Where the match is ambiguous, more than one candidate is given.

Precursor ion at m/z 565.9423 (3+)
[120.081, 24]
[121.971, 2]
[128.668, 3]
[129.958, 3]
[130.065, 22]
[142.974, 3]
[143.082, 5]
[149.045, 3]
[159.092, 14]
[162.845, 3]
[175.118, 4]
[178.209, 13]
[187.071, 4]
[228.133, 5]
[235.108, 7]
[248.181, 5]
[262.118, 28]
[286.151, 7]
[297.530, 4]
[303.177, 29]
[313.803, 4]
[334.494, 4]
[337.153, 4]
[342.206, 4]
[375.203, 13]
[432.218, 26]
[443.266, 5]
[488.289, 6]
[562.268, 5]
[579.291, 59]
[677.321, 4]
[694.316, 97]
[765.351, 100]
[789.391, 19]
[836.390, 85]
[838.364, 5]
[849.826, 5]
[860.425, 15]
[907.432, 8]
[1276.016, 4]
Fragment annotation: 175.118 [y1 +R] | 303.177 [y2 +Q] | 432.218 [y3 +E] | 579.291 [y4 +F] | 694.316 [y5 +D] | 765.351 [y6 +A] | 836.390 [y7 +A] | 907.432 [y8 +A] | 262.118 [b2 +FN] | 375.203 [b3 +L] | 488.289 [b4 +L] | 789.391 [b6 +DW] | 860.425 [b7 +A] | 286.151 [y2-NH3] | 562.268 [y4-NH3] | 143.082 [AA internal] | 187.071 [AD internal] | 228.133 [NL internal] | 120.081 [imm F] | 159.092 [imm W]
ID: FNLLDWAAADFEQR [very strong]
Molecular formula: C78H110N20O23
Calculated mass: 1694.8053 Da
Intensity explained: 84%
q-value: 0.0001
From protein: E3 ubiquitin-protein ligase (LOC113500132, A0A7E5W7Z3)
Protein positions: 752-765
Species: Trichoplusia ni
Precursor neutral mass: 1694.805 Da

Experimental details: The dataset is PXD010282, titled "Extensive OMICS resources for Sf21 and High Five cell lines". Species in the dataset: Spodoptera frugiperda and Trichoplusia ni. Experimental condition: strain: High Five; material: cells; extract: tryptic peptides, high pH reversed-phase prefractionated; method: MaxQuant Andromeda peak list, HCD FTMS. Proteins were subjected to digestion with trypsin. Peaks come from MaxQuant's processed lists, in which most multiply charged fragments are given as 1+.